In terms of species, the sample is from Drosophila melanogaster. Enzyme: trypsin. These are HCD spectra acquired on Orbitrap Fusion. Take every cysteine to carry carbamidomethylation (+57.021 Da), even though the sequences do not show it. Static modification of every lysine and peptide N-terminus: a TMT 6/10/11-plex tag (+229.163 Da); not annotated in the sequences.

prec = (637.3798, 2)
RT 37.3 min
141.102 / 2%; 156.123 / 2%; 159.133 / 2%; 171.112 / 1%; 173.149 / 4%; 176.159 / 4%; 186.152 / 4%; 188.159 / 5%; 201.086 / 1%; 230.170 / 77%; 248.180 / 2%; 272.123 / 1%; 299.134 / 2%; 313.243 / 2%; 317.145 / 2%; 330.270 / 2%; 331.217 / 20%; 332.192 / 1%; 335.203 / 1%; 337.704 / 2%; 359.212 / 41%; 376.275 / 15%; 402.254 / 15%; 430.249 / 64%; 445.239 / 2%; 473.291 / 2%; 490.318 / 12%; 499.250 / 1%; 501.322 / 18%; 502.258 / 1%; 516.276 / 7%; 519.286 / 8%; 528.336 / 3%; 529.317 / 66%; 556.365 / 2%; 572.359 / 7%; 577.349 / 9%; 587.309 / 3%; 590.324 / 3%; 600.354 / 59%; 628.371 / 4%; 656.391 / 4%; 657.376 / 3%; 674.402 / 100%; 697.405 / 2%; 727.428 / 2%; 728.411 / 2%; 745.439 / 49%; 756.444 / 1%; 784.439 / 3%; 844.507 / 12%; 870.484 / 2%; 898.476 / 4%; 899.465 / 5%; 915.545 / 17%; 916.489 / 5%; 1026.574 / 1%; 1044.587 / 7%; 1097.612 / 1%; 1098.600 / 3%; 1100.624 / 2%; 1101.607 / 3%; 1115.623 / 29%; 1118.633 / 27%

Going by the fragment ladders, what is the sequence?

The uncharged mass of the precursor at m/z 637.3798 (2+) is 1272.745 Da.

y series (read from the C-terminus; start 19.018, water plus a proton):
y1 376.275: +357.257 = K(+229.16)
y2 490.318: +114.043 = N
y3 577.349: +87.031 = S
y4 674.402: +97.053 = P
y5 745.439: +71.037 = A
y6 844.507: +99.068 = V
y7 915.545: +71.038 = A
From the last y ion to the whole peptide (MH+): 358.21 = E with the terminal +229.16

Series: b; read from: N-terminus; start: a proton (1.007):
b1 359.212: +358.205 = E with the terminal +229.16
b2 430.249: +71.037 = A
b3 529.317: +99.068 = V
b4 600.354: +71.037 = A
b5 697.405: +97.051 = P
b6 784.439: +87.034 = S
b7 898.476: +114.037 = N
Step from the last b ion to MH+ less water: 357.27 = K(+229.16)

Answer: the peptide is EAVAPSNK, with calculated mass 1272.744 Da.

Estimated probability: 0.99
Fragment assignments: 171.112: int AV; 230.170: intact tag; 299.134: int PSN; 331.217: a1; 337.704: y4^2; 359.212: b1; 376.275: y1; 402.254: a2; 430.249: b2; 473.291: y2-17; 490.318: y2; 501.322: a3; 529.317: b3; 572.359: a4; 577.349: y3; 600.354: b4; 628.371: p-18^2; 656.391: y4-18; 657.376: y4-17; 674.402: y4; 697.405: b5; 727.428: y5-18; 728.411: y5-17; 745.439: y5; 756.444: a6; 784.439: b6; 844.507: y6; 870.484: a7; 898.476: b7; 915.545: y7